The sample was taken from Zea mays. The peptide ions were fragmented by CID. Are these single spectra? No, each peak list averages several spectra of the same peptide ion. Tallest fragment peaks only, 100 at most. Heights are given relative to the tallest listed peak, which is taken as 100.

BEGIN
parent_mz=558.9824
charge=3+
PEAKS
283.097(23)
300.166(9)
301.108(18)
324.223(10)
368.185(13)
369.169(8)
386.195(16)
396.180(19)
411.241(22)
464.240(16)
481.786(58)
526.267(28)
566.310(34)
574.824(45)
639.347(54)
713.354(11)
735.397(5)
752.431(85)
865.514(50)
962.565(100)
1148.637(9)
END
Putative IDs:
#1 EGNLIWPLLLDHVR	0.99
Elemental formula: C78H123N21O20
Calculated monoisotopic mass: 1673.9253 Da
Bond coverage: 8 of 13
Protein: NADP-dependent glyceraldehyde-3-phosphate dehydrogenase (GPN1, Q43272)
Position in protein: 371-384
Taxon: Zea mays
Stretches of unproven order: E1-N3, H12-R14
Annotated peaks: 411.241 (y(3)+); 526.267 (y(4)+); 639.347 (y(5)+); 752.431 (y(6)+); 865.514 (y(7)+); 962.565 (y(8)+); 481.786 (y(8)++); 1148.637 (y(9)+); 574.824 (y(9)++); 301.108 (b(3)+); 713.354 (b(6)+); 566.310 (y(9)-NH3++); 283.097 (b(3)-H2O+); 396.180 (b(4)-H2O+); 300.166 (int. IW); 324.223 (int. PLL)